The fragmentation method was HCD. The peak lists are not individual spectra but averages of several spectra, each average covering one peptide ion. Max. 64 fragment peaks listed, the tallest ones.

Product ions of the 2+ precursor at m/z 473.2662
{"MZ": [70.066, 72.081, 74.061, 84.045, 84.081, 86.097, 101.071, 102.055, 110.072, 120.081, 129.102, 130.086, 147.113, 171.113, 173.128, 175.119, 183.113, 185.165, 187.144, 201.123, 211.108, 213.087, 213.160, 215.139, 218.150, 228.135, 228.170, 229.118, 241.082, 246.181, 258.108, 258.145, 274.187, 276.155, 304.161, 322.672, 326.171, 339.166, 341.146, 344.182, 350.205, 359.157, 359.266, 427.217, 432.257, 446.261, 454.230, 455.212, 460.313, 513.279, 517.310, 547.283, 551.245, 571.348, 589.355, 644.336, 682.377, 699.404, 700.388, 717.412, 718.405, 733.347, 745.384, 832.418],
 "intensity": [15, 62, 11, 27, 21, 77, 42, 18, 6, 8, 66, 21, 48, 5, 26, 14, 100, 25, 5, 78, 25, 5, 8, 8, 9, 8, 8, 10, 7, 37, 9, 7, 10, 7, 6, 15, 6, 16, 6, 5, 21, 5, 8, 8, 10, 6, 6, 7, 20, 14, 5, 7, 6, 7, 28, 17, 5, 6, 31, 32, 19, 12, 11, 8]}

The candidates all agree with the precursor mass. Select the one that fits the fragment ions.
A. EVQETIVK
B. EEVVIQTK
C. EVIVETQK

Answer: A

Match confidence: 99%
Fragment annotation:
  147.113 y1 +K
  246.181 y2 +V
  359.266 y3 +I
  460.313 y4 +T
  589.355 y5 +E
  717.412 y6 +Q
  229.118 b2 +EV
  129.102 y1-H2O
  130.086 y1-NH3
  228.170 y2-H2O
  571.348 y5-H2O
  699.404 y6-H2O
  700.388 y6-NH3
  350.205 y6-H2O^2
  211.108 b2-H2O
  339.166 b3-H2O
  102.055 a1
  201.123 a2
  185.165 int(IV-CO)
  187.144 int(TI-CO)
  213.160 int(IV)
  215.139 int(TI)
  228.135 int(VQ)
  258.108 int(QE)
  326.171 int(ETI-H2O)
  341.146 int(QET-H2O)
  344.182 int(ETI)
  359.157 int(QET)
  72.081 immonium V
  74.061 immonium T
  84.045 immonium E-H2O
  84.081 immonium K-NH3
  86.097 immonium L/I
  101.071 immonium Q
  718.405 y6 M+1